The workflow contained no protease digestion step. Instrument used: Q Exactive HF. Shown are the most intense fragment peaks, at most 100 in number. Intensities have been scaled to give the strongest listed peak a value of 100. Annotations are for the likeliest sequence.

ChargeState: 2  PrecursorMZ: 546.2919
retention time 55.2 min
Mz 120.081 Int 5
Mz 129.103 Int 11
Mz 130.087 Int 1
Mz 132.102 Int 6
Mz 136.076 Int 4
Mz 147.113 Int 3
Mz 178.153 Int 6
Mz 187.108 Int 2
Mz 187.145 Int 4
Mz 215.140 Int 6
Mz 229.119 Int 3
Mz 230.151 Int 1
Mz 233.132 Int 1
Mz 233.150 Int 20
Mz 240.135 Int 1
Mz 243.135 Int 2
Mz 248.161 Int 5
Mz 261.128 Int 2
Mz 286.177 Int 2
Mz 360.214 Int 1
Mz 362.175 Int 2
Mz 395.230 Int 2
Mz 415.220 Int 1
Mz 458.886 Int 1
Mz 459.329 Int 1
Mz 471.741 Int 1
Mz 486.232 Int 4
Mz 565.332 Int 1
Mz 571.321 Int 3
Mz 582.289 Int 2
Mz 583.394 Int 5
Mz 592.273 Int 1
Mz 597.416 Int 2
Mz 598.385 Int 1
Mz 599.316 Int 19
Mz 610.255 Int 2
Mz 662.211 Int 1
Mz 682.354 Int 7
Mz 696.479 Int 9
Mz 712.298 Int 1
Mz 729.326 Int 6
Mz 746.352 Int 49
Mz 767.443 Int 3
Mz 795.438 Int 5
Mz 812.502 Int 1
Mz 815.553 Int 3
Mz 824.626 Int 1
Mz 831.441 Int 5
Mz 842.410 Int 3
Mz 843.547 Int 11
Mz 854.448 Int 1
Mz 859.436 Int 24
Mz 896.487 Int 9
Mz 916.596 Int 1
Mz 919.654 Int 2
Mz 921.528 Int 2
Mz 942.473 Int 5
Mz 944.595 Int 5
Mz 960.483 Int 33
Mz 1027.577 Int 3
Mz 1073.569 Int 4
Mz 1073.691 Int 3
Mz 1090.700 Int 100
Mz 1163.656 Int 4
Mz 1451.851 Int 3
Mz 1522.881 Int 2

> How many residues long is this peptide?
9 residues long.

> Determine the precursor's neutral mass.
M = (m/z − 1.00728) × 2 = 1090.569 Da.

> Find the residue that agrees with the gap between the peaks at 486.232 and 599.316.
The gap comes to 113.084. The residue that fits is leucine or isoleucine (L/I), residue mass 113.084.

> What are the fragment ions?
- y1+, 132.102
- y2-H2O+, 215.140
- a2+, 230.151
- int IM(+15.99)-CO, 233.132
- y2+, 233.150
- b2-H2O+, 240.135
- int IM(+15.99), 261.128
- int M(+15.99)IT, 362.175
- b8-H2O++, 471.741
- b4+, 486.232
- a5+, 571.321
- b5-NH3+, 582.289
- b5+, 599.316
- b6-CH4SO+, 682.354
- b6-NH3+, 729.326
- b6+, 746.352
- b7-CH4SO+, 795.438
- a7+, 831.441
- b7-NH3+, 842.410
- b7+, 859.436
- b8-CH4SO+, 896.487
- b8-H2O+, 942.473
- b8+, 960.483

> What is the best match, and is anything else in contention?
KENNIM(+15.99)ITL (prob. 99%)

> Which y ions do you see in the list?
y1 and y2.